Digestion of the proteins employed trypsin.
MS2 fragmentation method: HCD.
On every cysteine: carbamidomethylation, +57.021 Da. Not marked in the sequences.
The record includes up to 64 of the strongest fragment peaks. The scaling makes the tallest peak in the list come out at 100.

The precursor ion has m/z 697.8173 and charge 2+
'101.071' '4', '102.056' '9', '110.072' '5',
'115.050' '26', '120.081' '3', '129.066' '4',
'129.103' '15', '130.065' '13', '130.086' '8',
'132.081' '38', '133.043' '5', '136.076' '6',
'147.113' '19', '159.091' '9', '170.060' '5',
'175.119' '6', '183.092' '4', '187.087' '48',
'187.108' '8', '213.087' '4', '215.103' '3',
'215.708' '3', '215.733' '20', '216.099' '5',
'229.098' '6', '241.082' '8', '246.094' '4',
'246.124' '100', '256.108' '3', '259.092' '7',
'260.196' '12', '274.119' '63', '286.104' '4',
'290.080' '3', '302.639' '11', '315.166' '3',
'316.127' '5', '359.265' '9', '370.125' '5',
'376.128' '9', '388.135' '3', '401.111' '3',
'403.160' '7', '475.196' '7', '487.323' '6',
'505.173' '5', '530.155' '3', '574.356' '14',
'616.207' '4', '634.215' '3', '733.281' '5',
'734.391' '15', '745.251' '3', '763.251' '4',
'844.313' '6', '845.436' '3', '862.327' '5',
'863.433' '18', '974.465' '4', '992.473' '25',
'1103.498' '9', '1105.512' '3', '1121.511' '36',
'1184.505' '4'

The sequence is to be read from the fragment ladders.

Taking the precursor at m/z 697.8173 with its charge of 2+, we get a neutral mass of 1393.620 Da.

y series, C-terminal residue first, counted from water plus a proton (19.018):
y1 147.113: +128.095 = K
y2 260.196: +113.083 = L/I
y3 359.265: +99.069 = V
y4 487.323: +128.058 = Q
y5 574.356: +87.033 = S
y6 734.391: +160.035 = C(+57.02)
y7 863.433: +129.042 = E
y8 992.473: +129.040 = E
y9 1121.511: +129.038 = E
Between the last y ion and the whole peptide (MH+): 273.12 = a gap (could be C(+57.02) + L/I, or S + W, in either order)

For the b series, read from the N-terminus and start from a proton (1.007):
b2 274.119: +273.112 = a gap (could be C(+57.02) + L/I, or S + W, in either order)
b3 403.160: +129.041 = E

That gives <273.112>EEECSQVLK; these steps do not settle the rest. Mass does not tell L from I, so L stands for either.

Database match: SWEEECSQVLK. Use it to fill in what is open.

- SW: calculated 273.111, observed 273.112
The peptide's calculated mass is 1393.618 Da.

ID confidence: 99%
Peak labels: Imm-Q at 101.071, Imm-E at 102.056, y1-H2O+ at 129.103, y1-NH3+ at 130.086, Imm-C(cam) at 133.043, y1+ at 147.113, Imm-W at 159.091, internal-SQ at 216.099, internal-EE-H2O at 241.082, a2+ at 246.124, b2-H2O+ at 256.108, internal-EE at 259.092, y2+ at 260.196, b2+ at 274.119, internal-EC at 290.080, internal-SQV at 315.166, internal-WE at 316.127, y3+ at 359.265, internal-EEE-H2O at 370.125, internal-CSQ at 376.128, internal-EEE at 388.135, b3+ at 403.160, internal-CSQV at 475.196, y4+ at 487.323, internal-ECSQ at 505.173, y5+ at 574.356, y6+ at 734.391, y7+ at 863.433, y8-H2O+ at 974.465, y8+ at 992.473, y9-H2O+ at 1103.498, y9+ at 1121.511